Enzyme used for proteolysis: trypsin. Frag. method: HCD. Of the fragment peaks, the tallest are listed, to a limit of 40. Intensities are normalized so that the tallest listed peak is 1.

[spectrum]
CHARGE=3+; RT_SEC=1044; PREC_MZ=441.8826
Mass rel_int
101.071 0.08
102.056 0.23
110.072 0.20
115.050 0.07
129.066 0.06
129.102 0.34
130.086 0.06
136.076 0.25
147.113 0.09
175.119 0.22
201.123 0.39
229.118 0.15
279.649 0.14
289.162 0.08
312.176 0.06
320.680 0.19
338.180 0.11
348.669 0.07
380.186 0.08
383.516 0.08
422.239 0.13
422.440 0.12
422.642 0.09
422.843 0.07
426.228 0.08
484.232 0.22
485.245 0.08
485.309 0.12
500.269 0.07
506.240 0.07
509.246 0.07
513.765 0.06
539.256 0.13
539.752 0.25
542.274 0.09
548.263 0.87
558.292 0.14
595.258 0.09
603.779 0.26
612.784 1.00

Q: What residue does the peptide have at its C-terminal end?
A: The residue is arginine (R).

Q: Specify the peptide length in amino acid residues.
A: 10 residues in total.

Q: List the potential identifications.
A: VEQYERETNR - 0.99

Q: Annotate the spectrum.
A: 101.071 (imm(Q)); 102.056 (imm(E)); 136.076 (imm(Y)); 175.119 (y1); 201.123 (a2); 229.118 (b2); 289.162 (y2); 338.180 (y5^2); 484.232 (y7^2); 539.256 (y8-H2O^2); 539.752 (y8-NH3^2); 548.263 (y8^2); 603.779 (y9-H2O^2); 612.784 (y9^2)